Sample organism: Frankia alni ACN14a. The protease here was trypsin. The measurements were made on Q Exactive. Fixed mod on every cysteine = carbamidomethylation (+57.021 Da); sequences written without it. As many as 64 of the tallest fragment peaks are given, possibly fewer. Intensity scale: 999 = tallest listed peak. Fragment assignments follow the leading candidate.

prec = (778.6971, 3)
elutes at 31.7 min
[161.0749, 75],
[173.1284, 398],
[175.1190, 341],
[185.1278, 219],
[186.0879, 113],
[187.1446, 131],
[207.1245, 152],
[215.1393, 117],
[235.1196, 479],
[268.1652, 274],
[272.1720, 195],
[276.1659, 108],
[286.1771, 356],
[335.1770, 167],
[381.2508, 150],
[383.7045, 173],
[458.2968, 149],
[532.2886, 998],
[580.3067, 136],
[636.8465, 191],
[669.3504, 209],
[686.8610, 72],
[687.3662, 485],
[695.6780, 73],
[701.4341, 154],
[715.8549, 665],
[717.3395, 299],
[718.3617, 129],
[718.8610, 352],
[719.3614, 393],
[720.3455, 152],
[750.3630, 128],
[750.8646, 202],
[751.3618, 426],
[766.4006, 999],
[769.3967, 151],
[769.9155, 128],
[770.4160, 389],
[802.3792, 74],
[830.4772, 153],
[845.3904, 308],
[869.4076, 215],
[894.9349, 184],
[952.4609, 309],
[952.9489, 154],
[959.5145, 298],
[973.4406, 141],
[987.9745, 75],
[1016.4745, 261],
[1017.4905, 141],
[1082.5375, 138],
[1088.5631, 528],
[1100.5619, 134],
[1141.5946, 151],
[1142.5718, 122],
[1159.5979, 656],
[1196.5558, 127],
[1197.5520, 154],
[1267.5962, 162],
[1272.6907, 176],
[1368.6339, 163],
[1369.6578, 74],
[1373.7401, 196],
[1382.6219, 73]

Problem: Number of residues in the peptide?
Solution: The peptide is 20 residues long.

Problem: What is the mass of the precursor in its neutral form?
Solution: 2333.069 Da = 3 × (m/z − 1.00728).

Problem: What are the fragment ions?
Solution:
| m/z | ion |
|---|---|
| 175.1190 | y(1) +R |
| 272.1720 | y(2) +P |
| 532.2886 | y(4) +PY |
| 669.3504 | y(5) +H |
| 335.1770 | y(5)²⁺ |
| 766.4006 | y(6) +P |
| 383.7045 | y(6)²⁺ |
| 1196.5558 | y(9) +DEW |
| 1267.5962 | y(10) +A |
| 1368.6339 | y(11) +T |
| 186.0879 | b(2) +NA |
| 720.3455 | b(7) |
| 1382.6219 | b(13) |
| 1197.5520 | y(9) 13C |

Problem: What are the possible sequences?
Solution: NAPHTAQM(ox)VTADEWPHPYPR
Reliability: 0.99
Likely also present: ALTLAEEESRPTLK (2+), giving b(2) 185.1278, b(3) 286.1771, y(4) 458.2968, y(6) 701.4341, y(7) 830.4772, y(8) 959.5145, y(9) 1088.5631, b(10) 1100.5619, y(10) 1159.5979, y(11) 1272.6907